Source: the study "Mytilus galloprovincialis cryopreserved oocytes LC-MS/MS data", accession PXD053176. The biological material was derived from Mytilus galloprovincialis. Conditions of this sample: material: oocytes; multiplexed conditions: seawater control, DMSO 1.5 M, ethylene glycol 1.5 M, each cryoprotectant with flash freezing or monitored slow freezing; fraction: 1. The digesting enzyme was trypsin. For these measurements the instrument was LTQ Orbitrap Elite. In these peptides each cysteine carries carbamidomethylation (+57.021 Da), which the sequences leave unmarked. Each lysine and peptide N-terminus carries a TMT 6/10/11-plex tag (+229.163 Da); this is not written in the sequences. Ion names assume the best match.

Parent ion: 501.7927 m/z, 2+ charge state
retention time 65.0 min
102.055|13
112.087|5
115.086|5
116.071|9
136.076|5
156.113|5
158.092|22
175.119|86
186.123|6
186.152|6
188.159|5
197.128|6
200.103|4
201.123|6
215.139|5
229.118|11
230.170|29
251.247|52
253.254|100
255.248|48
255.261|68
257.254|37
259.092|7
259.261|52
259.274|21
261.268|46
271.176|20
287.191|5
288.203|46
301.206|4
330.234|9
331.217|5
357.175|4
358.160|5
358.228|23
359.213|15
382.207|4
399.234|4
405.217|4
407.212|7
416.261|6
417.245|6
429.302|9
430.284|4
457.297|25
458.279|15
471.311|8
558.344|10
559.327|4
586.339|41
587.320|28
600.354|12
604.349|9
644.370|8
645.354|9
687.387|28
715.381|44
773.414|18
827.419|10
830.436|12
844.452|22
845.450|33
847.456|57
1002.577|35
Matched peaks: none made
Candidate: no confident match